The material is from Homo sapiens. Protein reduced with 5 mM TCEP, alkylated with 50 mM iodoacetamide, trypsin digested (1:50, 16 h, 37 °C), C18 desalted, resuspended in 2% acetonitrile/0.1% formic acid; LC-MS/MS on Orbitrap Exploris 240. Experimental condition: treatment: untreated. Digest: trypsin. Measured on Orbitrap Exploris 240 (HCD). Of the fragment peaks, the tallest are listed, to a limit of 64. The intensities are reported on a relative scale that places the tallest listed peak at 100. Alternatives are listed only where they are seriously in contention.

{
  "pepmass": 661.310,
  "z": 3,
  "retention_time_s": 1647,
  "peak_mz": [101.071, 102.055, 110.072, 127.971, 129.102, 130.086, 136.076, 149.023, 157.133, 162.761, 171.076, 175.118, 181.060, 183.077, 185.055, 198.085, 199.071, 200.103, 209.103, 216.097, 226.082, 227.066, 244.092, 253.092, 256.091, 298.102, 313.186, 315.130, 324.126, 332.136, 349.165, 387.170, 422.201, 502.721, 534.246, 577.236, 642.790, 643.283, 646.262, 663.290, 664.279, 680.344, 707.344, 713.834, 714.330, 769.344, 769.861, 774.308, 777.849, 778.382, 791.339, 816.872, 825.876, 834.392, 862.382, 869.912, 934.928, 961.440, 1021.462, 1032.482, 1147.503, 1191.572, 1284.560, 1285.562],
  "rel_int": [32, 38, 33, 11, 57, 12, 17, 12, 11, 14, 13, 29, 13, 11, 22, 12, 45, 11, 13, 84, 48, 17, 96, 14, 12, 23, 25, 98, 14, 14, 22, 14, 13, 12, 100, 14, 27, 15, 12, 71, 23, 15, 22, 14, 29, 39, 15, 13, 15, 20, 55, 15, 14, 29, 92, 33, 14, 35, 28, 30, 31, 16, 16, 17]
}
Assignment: NEAIQAAHDAVAQEGQC[Propionamide]R (confidence 0.90)
Mods: propionamide on C17 | Bond coverage: 14 of 17 | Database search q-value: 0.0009 | Protein match: Ubiquitin carboxyl-terminal hydrolase isozyme L1 (UCHL1, P09936) | Protein's organism: Homo sapiens | Neutral mass: 1980.908 Da | Order not fixed by the main ion series: N1-E2, G15-Q16
Explained peaks:
m/z 534.246: y4
m/z 315.130: b3
m/z 244.092: b2
m/z 862.382: y7
m/z 216.097: a2
m/z 663.290: y5
m/z 791.339: y6
m/z 226.082: b2-18
m/z 769.344: y14-17^2
m/z 102.055: immonium E
m/z 961.440: y8
m/z 110.072: immonium H
m/z 869.912: y16^2
m/z 101.071: immonium Q
m/z 1147.503: y10
m/z 1032.482: y9
m/z 834.392: y15^2
m/z 175.118: y1
m/z 1021.462: b10
m/z 642.790: y11^2
m/z 313.186: internal-AIQ
m/z 298.102: b3-17
m/z 349.165: y2
m/z 227.066: b2-17
m/z 1285.562: y11 13C
m/z 1191.572: b12
m/z 1284.560: y11
m/z 680.344: b7-18
m/z 777.849: y14^2
m/z 825.876: y15-17^2
m/z 332.136: y2-17
m/z 387.170: y6-18^2
m/z 253.092: internal-HD
m/z 713.834: y13^2
m/z 209.103: internal-AH
m/z 774.308: y6-17
m/z 646.262: y5-17
m/z 502.721: b10-17^2
m/z 200.103: internal-QA